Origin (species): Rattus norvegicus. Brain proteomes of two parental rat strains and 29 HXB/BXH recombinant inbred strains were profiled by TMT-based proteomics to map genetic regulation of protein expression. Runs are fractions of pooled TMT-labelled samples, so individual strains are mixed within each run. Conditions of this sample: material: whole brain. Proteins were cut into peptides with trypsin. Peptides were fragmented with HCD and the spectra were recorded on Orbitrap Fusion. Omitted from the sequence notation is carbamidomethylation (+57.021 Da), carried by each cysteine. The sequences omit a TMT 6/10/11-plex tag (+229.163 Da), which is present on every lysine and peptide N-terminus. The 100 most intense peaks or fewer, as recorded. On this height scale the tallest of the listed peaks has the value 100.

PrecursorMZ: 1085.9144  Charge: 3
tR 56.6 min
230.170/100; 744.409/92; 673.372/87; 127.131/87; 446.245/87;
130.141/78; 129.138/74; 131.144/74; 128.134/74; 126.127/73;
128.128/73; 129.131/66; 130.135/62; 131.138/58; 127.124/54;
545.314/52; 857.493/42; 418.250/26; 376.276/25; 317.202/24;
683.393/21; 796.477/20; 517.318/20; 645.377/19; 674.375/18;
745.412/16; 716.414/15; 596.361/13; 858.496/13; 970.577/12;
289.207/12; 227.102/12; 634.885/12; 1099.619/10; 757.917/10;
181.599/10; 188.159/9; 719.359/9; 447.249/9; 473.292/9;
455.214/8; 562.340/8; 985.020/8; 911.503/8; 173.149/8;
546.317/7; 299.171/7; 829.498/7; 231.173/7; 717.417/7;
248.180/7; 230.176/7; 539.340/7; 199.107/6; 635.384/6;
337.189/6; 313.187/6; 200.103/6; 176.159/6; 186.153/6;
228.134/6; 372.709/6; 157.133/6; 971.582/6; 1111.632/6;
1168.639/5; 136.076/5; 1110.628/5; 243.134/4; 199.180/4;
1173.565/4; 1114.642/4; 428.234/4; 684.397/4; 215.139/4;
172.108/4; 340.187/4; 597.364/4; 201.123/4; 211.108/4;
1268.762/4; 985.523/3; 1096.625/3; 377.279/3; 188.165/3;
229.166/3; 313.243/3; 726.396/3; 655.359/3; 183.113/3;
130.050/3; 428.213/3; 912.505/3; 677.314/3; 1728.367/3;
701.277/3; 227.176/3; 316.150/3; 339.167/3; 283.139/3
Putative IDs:
1) SEVQAIIESTPELDMDKDLSGYK	99%
Modified residues: only the fixed ones; Chemical formula: C134[13C]12H238N29[15N]3O48S; Error: +0.4 ppm; Share of listed intensity explained: 93%; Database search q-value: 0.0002; Source protein: C-Jun-amino-terminal kinase-interacting protein 4 (Spag9, A0A0G2K6E8); Taxon: Rattus norvegicus; Measured neutral mass: 3254.721 Da
Fragment ions: y1 (376.276); y2 (539.340); y3 (596.361); y4 (683.393); y5 (796.477); y6 (911.503); y7 (1268.762); y7²⁺ (634.885); y9²⁺ (757.917); y13²⁺ (985.020); b1 (317.202); b2 (446.245); b3 (545.314); b4 (673.372); b5 (744.409); b6 (857.493); b7 (970.577); b8 (1099.619); b2-H2O (428.234); b4-H2O (655.359); b5-H2O (726.396); b9-H2O (1168.639); a1 (289.207); a2 (418.250); a3 (517.318); a4 (645.377); a5 (716.414); a6 (829.498); int. QA-CO (172.108); int. LS-H2O (183.113); int. TP (199.107); int. II-CO (199.180); int. QA (200.103); int. LS (201.123); int. IE-CO (215.139); int. PE (227.102); int. II (227.176); int. VQ (228.134); int. IE (243.134); int. VQA (299.171); int. QAI (313.187); int. DLS (316.150); int. PEL (340.187); int. EVQA (428.213); int. PELD (455.214); int. DK (473.292); int. PELDMD (701.277); int. DMDK (719.359); Imm-Y (136.076); tag ion (230.170); reporter ion (126.127); reporter ion (127.124); reporter ion (127.131); reporter ion (128.128); reporter ion (128.134); reporter ion (129.131); reporter ion (129.138); reporter ion (130.135); reporter ion (130.141); reporter ion (131.138); reporter ion (131.144); tag ion isotope (231.173); y1 isotope (377.279); b2 isotope (447.249); b3 isotope (546.317); y3 isotope (597.364); y7²⁺ isotope (635.384); b4 isotope (674.375); y4 isotope (684.397); a5 isotope (717.417); b5 isotope (745.412); b6 isotope (858.496); y6 isotope (912.505); b7 isotope (971.582); y13²⁺ isotope (985.523)